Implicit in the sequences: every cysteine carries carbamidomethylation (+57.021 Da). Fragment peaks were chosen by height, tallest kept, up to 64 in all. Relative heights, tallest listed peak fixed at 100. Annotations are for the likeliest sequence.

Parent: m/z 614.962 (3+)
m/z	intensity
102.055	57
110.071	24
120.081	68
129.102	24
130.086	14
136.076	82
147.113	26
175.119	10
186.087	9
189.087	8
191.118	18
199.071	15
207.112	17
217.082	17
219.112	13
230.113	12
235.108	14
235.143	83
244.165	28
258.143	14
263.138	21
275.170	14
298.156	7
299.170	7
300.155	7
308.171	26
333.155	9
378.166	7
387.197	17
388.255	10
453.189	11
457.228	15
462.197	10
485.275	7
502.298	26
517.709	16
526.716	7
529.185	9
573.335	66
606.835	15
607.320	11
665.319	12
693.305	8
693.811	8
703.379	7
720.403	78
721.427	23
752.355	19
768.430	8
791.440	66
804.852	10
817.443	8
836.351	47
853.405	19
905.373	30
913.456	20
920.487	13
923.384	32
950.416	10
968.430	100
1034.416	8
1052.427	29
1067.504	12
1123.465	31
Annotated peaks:
147.113,y_1
275.170,y_2
388.255,y_3
502.298,y_4
573.335,y_5
720.403,y_6
791.440,y_7
920.487,y_8
308.171,b_3
836.351,b_9
923.384,b_10
462.197,b_10++
1052.427,b_11
526.716,b_11++
1123.465,b_12
129.102,y_1-H2O
130.086,y_1-NH3
258.143,y_2-NH3
485.275,y_4-NH3
703.379,y_6-NH3
905.373,b_10-H2O
453.189,b_10-H2O++
1034.416,b_11-H2O
517.709,b_11-H2O++
186.087,internal AN
189.087,internal SE-CO
191.118,internal AF-CO
199.071,internal SE-H2O
217.082,internal SE
219.112,internal AF
299.170,internal ANL
333.155,internal FAN
529.185,internal PDSGGD
102.055,E immonium
110.071,H immonium
120.081,F immonium
Sequences that fit: {"VAHPDSGGDSEAFANLQK": "99%"}
PTMs: none
Elemental formula: C78H119N23O29
Theoretical neutral mass: 1841.8544 Da
Explained intensity: 59%
Backbone bonds with an ion: 10 of 17
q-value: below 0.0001
Neutral mass: 1841.864 Da
Stretches of unproven order: V1-H3, P4-D9
Likely co-fragmented peptide: YVDTSADNFAK/2 at m/z 615.78, with b_2 263.138, b_3 378.166, y_7 752.355, y_8 853.405, y_9 968.430, y_10 1067.504

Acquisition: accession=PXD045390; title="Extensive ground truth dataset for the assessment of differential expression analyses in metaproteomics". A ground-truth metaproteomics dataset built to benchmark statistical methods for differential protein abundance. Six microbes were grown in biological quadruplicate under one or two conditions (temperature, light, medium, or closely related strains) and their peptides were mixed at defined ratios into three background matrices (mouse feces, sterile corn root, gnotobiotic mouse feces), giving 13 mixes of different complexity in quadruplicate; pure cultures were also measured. Proteolysis was carried out with trypsin. The peptide ions were fragmented by HCD; the mass spectrometer was Orbitrap Exploris 480.